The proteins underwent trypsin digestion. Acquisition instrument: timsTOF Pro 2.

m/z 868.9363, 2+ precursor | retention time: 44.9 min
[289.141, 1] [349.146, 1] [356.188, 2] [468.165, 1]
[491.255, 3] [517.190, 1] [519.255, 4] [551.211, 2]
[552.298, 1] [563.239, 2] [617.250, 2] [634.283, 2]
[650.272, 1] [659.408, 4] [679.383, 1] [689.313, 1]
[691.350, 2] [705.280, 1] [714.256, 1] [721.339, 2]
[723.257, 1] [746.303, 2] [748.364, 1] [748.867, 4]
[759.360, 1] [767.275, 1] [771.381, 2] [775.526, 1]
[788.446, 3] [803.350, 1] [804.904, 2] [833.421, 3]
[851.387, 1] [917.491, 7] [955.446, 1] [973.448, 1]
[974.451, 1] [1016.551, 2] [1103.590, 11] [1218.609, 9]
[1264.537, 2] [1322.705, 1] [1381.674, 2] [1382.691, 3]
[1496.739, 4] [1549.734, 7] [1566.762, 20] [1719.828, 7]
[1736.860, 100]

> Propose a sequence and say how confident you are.
- AVANYDSVEEGEKVVK (99%)

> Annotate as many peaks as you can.
356.188 b4; 519.255 b5; 552.298 y10^2; 617.250 b6-17; 634.283 b6; 659.408 y6; 691.350 y12^2; 748.364 y13^2; 788.446 y7; 803.350 b8-17; 833.421 y15^2; 917.491 y8; 1016.551 y9; 1103.590 y10; 1218.609 y11; 1264.537 b12; 1381.674 y12; 1549.734 y14-17; 1566.762 y14; 1736.860 prec